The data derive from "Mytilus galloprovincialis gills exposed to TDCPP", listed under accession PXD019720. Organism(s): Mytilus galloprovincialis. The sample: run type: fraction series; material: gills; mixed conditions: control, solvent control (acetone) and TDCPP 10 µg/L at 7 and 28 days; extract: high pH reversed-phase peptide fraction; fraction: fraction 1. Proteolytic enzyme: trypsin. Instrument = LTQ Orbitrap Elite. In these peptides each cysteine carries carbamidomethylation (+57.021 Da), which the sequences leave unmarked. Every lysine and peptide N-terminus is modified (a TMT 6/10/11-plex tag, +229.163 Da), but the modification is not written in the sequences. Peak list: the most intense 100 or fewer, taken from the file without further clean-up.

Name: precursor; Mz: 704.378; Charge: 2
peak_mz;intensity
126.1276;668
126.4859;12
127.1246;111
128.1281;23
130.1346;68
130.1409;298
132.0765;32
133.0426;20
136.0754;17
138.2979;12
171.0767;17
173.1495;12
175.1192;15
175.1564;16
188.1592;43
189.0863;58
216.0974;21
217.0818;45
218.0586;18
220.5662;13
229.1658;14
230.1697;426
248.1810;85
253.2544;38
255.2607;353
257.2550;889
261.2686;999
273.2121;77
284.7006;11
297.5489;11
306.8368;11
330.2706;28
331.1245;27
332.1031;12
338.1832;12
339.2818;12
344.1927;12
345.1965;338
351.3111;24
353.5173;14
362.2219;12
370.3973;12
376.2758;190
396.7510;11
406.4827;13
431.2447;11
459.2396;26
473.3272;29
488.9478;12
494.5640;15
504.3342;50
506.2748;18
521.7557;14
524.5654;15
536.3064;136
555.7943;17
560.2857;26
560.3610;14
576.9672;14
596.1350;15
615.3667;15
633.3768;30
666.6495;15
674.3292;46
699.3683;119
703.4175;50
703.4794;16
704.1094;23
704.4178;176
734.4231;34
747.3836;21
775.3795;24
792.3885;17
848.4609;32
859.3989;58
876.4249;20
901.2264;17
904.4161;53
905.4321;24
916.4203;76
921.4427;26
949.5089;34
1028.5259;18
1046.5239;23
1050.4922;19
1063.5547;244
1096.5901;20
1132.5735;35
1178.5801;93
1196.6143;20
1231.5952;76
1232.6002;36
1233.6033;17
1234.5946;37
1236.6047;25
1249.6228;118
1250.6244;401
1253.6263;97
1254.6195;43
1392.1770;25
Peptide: N(+0.98)NTNTEQK - confident
Molecular formula: C52[13C]8H100N14[15N]2O22
Matched intensity: 36%
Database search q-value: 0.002
Protein match: Beta/gamma crystallin 'Greek key' domain-containing protein (MGAL_10B016810, A0A8B6BM26)
Residues: 228-235
Order not shown by the fragments: none
Assigned peaks: tag reporter (126.1276) | tag reporter (127.1246) | tag reporter (128.1281) | tag reporter (130.1346) | tag reporter (130.1409) | intact tag (230.1697) | b1 (345.1965) | y1 (376.2758) | a2 (431.2447) | b2 (459.2396) | y2 (504.3342) | b3 (560.2857) | y3-H2O (615.3667) | y3 (633.3768) | b4 (674.3292) | y4 (734.4231) | a5 (747.3836) | b5 (775.3795) | y5 (848.4609) | a6 (876.4249) | b6 (904.4161) | y6 (949.5089) | y7-NH3 (1046.5239) | y7 (1063.5547)